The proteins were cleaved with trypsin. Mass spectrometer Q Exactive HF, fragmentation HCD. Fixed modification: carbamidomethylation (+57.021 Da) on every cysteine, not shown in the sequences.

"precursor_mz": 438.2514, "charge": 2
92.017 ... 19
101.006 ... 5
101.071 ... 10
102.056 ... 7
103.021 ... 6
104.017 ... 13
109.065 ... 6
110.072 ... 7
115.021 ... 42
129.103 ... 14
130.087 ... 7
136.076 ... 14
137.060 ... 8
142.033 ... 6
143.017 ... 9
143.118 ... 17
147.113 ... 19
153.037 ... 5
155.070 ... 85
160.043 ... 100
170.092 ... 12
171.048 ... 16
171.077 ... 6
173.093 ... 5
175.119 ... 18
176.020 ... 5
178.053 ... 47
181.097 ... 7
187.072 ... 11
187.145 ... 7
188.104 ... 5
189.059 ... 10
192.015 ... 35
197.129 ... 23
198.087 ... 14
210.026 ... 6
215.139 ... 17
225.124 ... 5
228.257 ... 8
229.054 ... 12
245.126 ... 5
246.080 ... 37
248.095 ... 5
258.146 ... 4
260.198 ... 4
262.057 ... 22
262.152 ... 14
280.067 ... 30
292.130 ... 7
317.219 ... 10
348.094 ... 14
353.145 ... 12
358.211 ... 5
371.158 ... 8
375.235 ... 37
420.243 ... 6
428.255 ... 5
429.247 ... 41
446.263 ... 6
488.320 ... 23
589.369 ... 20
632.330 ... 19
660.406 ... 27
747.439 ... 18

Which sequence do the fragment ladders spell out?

The precursor sits at m/z 438.2514 with charge 2+, so the neutral mass is 874.488 Da.

With water plus a proton (19.018) as the starting point, the y ladder from the C-terminus reads:
y1 175.119: +156.101 = R
y2 262.152: +87.033 = S
y3 375.235: +113.083 = L/I
y4 488.320: +113.085 = L/I
y5 589.369: +101.049 = T
y6 660.406: +71.037 = A
y7 747.439: +87.033 = S
MH+ exceeds the last y ion by 128.06, corresponding to Q

So the match is QSATILSR, and its mass works out to 874.487 Da. The masses do not tell L from I, so that choice is not read from the ladders.

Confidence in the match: high
Assignments: 175.119 is y1, 262.152 is y2, 375.235 is y3, 488.320 is y4, 589.369 is y5, 660.406 is y6, 747.439 is y7, 245.126 is y2-NH3, 358.211 is y3-NH3, 198.087 is b2-H2O, 371.158 is b4-NH3, 101.071 is a1, 188.104 is a2, 429.247 is precursor-H2O++